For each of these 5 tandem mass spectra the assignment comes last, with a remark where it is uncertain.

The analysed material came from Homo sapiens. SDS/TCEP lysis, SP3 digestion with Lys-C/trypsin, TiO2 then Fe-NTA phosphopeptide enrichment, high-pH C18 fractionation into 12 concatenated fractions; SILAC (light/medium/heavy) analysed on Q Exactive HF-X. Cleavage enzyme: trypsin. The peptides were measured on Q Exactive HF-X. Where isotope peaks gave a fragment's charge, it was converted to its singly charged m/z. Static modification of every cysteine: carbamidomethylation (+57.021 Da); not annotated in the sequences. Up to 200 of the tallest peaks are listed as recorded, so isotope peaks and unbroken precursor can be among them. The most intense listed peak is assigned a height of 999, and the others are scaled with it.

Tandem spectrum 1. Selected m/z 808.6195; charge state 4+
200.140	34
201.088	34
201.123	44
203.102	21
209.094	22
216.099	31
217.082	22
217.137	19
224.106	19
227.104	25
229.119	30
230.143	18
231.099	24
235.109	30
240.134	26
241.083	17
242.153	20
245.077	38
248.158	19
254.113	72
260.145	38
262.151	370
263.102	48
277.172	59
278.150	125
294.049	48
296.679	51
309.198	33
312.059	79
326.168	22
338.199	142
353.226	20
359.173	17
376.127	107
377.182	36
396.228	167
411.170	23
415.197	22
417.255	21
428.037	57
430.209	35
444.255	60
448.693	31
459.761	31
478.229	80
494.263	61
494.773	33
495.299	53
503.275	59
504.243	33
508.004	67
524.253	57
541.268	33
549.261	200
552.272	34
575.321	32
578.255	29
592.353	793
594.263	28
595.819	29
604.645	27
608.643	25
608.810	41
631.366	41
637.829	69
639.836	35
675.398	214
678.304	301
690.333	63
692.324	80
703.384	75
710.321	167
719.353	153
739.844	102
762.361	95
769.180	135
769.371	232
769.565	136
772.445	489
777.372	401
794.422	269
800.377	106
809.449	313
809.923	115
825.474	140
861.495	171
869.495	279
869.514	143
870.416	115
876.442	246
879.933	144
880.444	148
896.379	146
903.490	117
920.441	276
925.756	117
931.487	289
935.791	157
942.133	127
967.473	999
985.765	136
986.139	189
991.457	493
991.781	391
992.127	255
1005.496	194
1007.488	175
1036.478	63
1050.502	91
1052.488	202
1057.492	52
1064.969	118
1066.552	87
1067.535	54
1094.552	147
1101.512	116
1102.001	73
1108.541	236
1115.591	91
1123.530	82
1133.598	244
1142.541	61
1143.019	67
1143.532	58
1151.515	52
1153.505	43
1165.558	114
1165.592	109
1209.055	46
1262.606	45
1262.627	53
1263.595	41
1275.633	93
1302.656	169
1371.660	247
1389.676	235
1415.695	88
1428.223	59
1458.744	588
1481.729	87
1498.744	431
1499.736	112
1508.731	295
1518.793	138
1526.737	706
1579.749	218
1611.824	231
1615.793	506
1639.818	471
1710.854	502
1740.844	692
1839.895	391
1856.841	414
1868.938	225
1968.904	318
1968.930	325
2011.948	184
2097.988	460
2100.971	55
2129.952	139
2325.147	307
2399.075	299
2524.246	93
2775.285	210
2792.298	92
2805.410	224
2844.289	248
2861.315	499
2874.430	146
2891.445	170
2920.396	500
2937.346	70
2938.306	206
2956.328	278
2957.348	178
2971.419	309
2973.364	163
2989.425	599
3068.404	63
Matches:
1) GSS[Phospho]PSIRPIQGSQGSSS[Phospho]PVEKEVVEATDSR (50%)
2) GS[Phospho]SPSIRPIQGSQGSSS[Phospho]PVEKEVVEATDSR (15%)
3) GSS[Phospho]PSIRPIQGSQGSS[Phospho]SPVEKEVVEATDSR (5%)
4) GSS[Phospho]PSIRPIQGSQGS[Phospho]SSPVEKEVVEATDSR (5%)
5) something else (25%)
The fragments leave the site open.
Observed mass: 3230.449 Da
Interpreted peaks for the first candidate:
  231.099 y4-NH3++
  262.151 y2
  294.049 b3-H2O
  312.059 b3
  359.173 y3-H2O
  377.182 y3
  430.209 y8-NH3++
  478.229 y4
  503.275 b10-H3PO4++
  549.261 y5
  552.272 b10++
  678.304 y6
  710.321 y20+++
  777.372 y7
  876.442 y8
  879.933 y17-H3PO4++
  1005.496 y9
  1036.478 y19++
  1064.969 y20++
  1133.598 y10
  1142.541 b11-H2O
  1262.627 y11
  1458.744 y13
  1508.731 b16-H3PO4
  1856.841 y17
  2920.396 y27
  2989.425 y28-H3PO4

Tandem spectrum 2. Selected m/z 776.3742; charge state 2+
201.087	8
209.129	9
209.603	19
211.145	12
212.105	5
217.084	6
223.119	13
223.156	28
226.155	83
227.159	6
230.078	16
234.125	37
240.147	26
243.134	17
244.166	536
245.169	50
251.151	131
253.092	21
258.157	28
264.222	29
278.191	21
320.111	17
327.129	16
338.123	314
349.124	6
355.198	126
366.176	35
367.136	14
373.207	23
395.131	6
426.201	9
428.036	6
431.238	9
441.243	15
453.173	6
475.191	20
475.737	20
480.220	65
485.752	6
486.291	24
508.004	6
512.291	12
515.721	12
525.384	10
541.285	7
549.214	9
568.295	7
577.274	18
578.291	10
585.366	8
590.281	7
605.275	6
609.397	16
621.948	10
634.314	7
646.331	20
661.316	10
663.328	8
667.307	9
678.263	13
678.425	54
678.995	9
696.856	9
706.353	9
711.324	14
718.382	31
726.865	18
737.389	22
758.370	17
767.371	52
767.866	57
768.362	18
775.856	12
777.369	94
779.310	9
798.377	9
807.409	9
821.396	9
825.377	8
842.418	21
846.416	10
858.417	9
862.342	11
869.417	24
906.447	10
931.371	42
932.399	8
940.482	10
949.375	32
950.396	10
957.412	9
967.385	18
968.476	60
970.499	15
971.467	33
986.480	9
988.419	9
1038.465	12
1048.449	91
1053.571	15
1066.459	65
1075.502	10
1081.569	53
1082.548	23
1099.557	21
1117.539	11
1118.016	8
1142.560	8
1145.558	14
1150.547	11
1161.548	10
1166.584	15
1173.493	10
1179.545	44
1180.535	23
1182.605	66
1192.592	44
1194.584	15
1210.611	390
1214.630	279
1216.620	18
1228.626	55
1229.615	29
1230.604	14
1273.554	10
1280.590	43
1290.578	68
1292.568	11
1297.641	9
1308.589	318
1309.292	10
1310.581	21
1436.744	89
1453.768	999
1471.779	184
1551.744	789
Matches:
1) RT[Phospho]PNETTSVLEPK (99%)
Monoisotopic mass: 1550.7342 Da | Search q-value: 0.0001 | Observed mass: 1550.734 Da
Interpreted peaks:
  212.105 int(PN)
  226.155 y2-H2O
  227.159 y2-H2O iso1
  240.147 b2-H3PO4
  243.134 int(LE)
  244.166 y2
  245.169 y2 iso1
  320.111 b2-H2O
  338.123 b2
  355.198 y3-H2O
  373.207 y3
  475.191 b8-H2O++
  486.291 y4
  541.285 b10-H3PO4++
  549.214 b4
  585.366 y5
  590.281 b10++
  678.263 b5
  767.371 p-H2O++
  767.866 p-NH3++
  768.362 p-NH3++ iso1
  779.310 b6
  862.342 b7-H2O
  869.417 b8-H3PO4
  949.375 b8-H2O
  967.385 b8
  968.476 b9-H3PO4
  1038.465 a9
  1048.449 b9-H2O
  1066.459 b9
  1081.569 b10-H3PO4
  1099.557 y10-H2O
  1179.545 b10
  1210.611 b11-H3PO4
  1214.630 y11
  1280.590 a11
  1290.578 b11-H2O
  1308.589 b11
  1551.744 p

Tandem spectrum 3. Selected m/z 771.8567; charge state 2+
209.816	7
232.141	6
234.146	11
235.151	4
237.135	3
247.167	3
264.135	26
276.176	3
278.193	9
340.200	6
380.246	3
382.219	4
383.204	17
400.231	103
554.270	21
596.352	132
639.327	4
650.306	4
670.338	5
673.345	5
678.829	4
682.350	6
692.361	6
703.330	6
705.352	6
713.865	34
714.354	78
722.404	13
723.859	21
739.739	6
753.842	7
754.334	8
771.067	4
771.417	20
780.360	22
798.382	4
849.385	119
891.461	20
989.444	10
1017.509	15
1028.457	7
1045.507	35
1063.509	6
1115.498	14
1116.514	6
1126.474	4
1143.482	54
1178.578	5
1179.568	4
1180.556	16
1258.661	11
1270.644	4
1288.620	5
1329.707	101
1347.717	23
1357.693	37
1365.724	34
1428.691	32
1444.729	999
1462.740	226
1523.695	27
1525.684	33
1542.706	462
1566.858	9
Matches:
1) DAGGPRPES[Phospho]PVPAGR (90%)
Monoisotopic mass: 1541.6988 Da | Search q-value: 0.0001 | Observed mass: 1541.699 Da
Interpreted peaks:
  232.141 y2
  382.219 y4-H2O
  383.204 y4-NH3
  400.231 y4
  554.270 b6
  596.352 y6
  650.306 y12++
  678.829 y13++
  780.360 b8
  849.385 b9-H3PO4
  891.461 y9-H3PO4
  989.444 y9
  1045.507 b11-H3PO4
  1143.482 b11
  1258.661 y13-H3PO4
  1329.707 y14-H3PO4
  1542.706 p

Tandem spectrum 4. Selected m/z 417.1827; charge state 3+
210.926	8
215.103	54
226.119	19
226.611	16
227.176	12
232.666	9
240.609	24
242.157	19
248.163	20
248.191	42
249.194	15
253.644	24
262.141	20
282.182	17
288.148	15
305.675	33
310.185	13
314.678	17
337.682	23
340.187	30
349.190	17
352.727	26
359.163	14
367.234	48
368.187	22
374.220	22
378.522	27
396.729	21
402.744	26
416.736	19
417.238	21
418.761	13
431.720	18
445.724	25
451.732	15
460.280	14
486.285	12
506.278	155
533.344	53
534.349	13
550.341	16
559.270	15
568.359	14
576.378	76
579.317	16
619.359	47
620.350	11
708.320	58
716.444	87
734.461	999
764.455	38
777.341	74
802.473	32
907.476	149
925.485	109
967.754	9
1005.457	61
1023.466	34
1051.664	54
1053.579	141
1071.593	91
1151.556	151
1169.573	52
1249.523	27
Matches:
1) RRS[Phospho]LDS[Phospho]IDK (45%)
2) RRS[Phospho]LDS[Phospho]LDK (45%)
The sequence fits with Ile and with Leu.
Observed mass: 1248.526 Da
Interpreted peaks for the first candidate:
  240.609 b3++
  248.163 b4-H3PO4++
  262.141 y2
  288.148 b4-H2O++
  305.675 b5-H3PO4++
  445.724 b7-H3PO4++
  559.270 y5-H3PO4
  708.320 b5
  777.341 b6-H3PO4
  1005.457 b8-H3PO4

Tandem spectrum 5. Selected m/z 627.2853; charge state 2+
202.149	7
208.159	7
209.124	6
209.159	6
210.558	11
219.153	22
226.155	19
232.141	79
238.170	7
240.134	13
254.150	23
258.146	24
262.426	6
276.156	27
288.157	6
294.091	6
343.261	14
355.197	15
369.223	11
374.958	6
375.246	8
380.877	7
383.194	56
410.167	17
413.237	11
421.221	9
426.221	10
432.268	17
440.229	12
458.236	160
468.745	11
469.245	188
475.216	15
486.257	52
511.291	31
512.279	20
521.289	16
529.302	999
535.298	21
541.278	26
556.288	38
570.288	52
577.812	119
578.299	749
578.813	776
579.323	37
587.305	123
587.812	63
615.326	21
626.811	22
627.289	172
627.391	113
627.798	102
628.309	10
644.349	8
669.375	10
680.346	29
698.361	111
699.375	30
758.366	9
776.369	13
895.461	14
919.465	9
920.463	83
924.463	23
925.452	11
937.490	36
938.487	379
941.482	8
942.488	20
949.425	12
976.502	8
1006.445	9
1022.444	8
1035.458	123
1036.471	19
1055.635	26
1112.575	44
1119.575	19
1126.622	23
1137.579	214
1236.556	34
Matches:
1) NSERKT[Phospho]PEGR (90%)
Monoisotopic mass: 1252.5561 Da | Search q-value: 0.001 | Observed mass: 1252.556 Da
Interpreted peaks:
  232.141 y2
  413.237 y7-H3PO4++
  440.229 y4-H2O
  458.236 y4
  541.278 y5-H3PO4
  578.299 p-H3PO4++
  615.326 b5
  627.289 p++
  669.375 y6-H3PO4
  698.361 b6-H3PO4
  924.463 b8-H3PO4
  1022.444 b8
  1035.458 y8-NH3